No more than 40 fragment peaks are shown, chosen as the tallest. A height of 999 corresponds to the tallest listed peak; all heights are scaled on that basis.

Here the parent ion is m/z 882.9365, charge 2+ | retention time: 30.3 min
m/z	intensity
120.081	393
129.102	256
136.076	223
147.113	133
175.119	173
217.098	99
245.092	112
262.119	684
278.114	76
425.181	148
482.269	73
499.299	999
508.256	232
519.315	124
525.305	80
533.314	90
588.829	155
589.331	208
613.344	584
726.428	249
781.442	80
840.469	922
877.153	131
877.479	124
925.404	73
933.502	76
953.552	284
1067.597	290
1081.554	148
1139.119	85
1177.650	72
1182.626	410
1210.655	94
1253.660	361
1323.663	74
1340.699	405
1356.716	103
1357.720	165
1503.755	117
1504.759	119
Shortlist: {"FNYSADNINLNPNIR": "99%"}
Mods: none
Theoretical neutral mass: 1763.8591 Da
Precursor error: -0.4 ppm
Taxon: Cellulophaga lytica
Peptide ends: one end was not made by the enzyme
Labelled peaks: 499.299 [y4], 840.469 [y7], 262.119 [b2], 613.344 [y5], 1182.626 [y10], 1340.699 [y12], 120.081 [immonium F], 1253.660 [y11], 1067.597 [y9], 953.552 [y8], 726.428 [y6], 136.076 [immonium Y], 175.119 [y1], 425.181 [b3], 1504.759 [y13 isotope], 1503.755 [y13], 245.092 [b2-NH3], 278.114 [internal NY], 1323.663 [y12-NH3], 482.269 [y4-NH3], 925.404 [b8]

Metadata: The study covers Cellulophaga lytica and Pseudosulfitobacter pseudonitzschiae. Experimental condition: material: cells from agar colonies; medium: RMAR agar (1.2% agar). Proteins were proteolysed with trypsin. Spectra from Orbitrap Exploris 480, fragmentation method HCD.